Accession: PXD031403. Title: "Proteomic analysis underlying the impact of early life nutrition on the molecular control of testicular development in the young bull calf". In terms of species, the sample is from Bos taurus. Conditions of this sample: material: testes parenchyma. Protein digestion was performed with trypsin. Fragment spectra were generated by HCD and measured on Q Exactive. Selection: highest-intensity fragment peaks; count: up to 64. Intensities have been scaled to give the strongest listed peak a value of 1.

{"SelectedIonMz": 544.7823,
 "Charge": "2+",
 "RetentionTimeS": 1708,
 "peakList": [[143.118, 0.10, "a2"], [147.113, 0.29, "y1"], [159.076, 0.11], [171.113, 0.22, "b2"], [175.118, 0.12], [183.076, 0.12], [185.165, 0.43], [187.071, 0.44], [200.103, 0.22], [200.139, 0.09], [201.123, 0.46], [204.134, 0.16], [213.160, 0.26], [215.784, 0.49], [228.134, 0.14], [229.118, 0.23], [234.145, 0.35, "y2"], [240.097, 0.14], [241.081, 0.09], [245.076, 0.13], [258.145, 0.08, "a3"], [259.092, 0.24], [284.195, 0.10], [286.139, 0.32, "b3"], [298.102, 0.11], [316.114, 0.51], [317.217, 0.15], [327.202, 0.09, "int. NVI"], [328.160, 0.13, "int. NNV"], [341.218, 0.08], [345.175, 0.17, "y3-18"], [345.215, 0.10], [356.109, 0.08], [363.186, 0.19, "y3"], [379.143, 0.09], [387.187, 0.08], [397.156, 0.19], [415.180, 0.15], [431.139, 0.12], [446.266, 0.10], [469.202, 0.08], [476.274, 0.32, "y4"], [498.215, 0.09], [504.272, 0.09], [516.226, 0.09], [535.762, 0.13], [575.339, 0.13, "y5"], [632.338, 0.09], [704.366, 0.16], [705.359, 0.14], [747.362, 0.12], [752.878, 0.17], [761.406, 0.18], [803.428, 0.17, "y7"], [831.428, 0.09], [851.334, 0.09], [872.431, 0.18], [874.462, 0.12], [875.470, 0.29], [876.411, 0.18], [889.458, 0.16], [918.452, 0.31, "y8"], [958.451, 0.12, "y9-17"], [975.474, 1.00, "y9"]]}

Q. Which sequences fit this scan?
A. IGDNNVIESK (99%)

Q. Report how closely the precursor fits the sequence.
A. The m/z should be 544.7828 in theory, so the error is -0.8 ppm.